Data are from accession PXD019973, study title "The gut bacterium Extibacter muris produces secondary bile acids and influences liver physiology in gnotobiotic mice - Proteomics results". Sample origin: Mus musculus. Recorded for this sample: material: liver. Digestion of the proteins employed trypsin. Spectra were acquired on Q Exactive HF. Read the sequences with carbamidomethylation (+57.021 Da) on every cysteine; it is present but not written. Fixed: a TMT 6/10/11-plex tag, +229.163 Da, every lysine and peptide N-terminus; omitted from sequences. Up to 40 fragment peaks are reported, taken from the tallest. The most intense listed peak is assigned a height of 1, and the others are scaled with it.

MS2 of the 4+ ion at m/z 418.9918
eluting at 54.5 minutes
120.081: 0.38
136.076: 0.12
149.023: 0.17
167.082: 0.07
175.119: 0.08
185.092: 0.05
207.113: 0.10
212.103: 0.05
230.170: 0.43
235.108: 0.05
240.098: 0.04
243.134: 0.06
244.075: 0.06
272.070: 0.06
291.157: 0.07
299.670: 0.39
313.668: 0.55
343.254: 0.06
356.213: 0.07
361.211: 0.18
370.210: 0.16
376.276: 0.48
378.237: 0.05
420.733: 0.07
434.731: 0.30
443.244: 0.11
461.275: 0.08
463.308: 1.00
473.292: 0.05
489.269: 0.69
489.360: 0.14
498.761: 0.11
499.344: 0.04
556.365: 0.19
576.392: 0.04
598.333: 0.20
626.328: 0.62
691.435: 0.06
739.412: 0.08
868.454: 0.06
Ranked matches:
1) MQHLEQTLSK 0.99
Elemental formula: C67[13C]8H127N17[15N]2O21S
Calculated mass: 1671.9384 Da
Precursor error: -0.2 ppm
Precursor neutral mass: 1671.938 Da
What each peak is: 230.17 intact tag; 243.13 internal LE; 313.67 b(3)++; 361.21 b(1); 370.21 b(4)++; 376.28 y(1); 434.73 b(5)++; 461.28 a(2); 463.31 y(2); 489.27 b(2); 498.76 b(6)++; 576.39 y(3); 598.33 a(3); 626.33 b(3); 739.41 b(4); 868.45 b(5)